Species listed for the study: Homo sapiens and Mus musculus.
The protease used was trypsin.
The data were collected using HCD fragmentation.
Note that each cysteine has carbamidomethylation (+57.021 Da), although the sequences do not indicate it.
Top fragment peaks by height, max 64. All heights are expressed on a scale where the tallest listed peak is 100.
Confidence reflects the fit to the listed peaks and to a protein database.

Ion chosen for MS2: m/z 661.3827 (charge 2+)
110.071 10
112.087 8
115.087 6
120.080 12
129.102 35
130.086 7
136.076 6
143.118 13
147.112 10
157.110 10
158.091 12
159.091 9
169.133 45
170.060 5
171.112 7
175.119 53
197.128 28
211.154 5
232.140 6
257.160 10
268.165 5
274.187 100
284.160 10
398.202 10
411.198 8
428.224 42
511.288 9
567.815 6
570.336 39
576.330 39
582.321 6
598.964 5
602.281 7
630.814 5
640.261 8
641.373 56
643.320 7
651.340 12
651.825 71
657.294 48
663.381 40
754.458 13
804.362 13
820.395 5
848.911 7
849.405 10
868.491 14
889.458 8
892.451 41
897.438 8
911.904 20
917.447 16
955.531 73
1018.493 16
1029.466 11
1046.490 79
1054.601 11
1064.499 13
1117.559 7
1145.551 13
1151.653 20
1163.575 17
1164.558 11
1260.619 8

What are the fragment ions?
175.12 (y1 +R) | 232.14 (y2 +G) | 570.34 (y6) | 641.37 (y7 +A) | 754.46 (y8 +I) | 868.49 (y9 +N) | 955.53 (y10 +S) | 1054.60 (y11 +V) | 1151.65 (y12 +P) | 576.33 (y12++) | 171.11 (b2 +AV) | 268.17 (b3 +P) | 157.11 (y1-H2O) | 158.09 (y1-NH3) | 567.82 (y12-NH3++) | 663.38 (b7-H2O) | 143.12 (a2) | 284.16 (internal PVS) | 398.20 (internal PVSN) | 511.29 (internal PVSNI) | 582.32 (internal PVSNIA) | 112.09 (imm. R-NH3)

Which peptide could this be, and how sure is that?
AVPVSNIAPAAVGR
ID confidence: 99%
Next best: nothing close
Probably mixed in: RVGDNDFLEVR [z=2] - 274.19 (y2) | 428.22 (b4) | 657.29 (b6) | 804.36 (b7) | 892.45 (y7) | 917.45 (b8) | 1046.49 (b9) | 1064.50 (y9) | 1145.55 (b10) | 1163.58 (y10)